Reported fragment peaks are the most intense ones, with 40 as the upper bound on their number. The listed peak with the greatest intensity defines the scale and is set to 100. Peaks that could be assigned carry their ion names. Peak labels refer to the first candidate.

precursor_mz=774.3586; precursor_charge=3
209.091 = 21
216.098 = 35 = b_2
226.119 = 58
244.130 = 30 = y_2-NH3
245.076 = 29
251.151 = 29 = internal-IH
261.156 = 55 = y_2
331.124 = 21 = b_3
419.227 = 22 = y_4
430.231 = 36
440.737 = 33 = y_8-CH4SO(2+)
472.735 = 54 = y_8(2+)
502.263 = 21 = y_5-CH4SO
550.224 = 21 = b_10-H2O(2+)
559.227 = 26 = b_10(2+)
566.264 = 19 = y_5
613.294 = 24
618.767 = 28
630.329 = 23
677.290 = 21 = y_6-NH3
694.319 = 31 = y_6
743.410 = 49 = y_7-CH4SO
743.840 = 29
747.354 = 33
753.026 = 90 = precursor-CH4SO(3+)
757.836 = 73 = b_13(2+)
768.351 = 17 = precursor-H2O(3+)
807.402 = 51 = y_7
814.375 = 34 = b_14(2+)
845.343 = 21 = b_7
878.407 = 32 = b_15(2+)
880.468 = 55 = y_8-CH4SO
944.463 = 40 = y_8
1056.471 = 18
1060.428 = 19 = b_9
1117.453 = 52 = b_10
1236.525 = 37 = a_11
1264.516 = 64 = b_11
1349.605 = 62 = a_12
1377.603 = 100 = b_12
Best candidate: TNDQDRDSQGFIHLQM(+15.99)GTNK (99%)
Modified residues: oxidation on M16; Calculated mass: 2320.0502 Da; Precursor error: +1.6 ppm; Cleavages seen: 12 of 19; Species: Caenorhabditis elegans; Order not shown by the fragments: T1-N2, Q4-D7, S8-Q9, G17-T18, N19-K20

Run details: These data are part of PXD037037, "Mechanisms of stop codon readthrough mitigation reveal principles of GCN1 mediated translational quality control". The study covers Caenorhabditis elegans and Homo sapiens. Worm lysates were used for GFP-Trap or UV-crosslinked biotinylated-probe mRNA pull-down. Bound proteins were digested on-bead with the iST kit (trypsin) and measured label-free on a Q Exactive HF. Digestion was done with trypsin. Instrument = Q Exactive HF; fragmentation = HCD.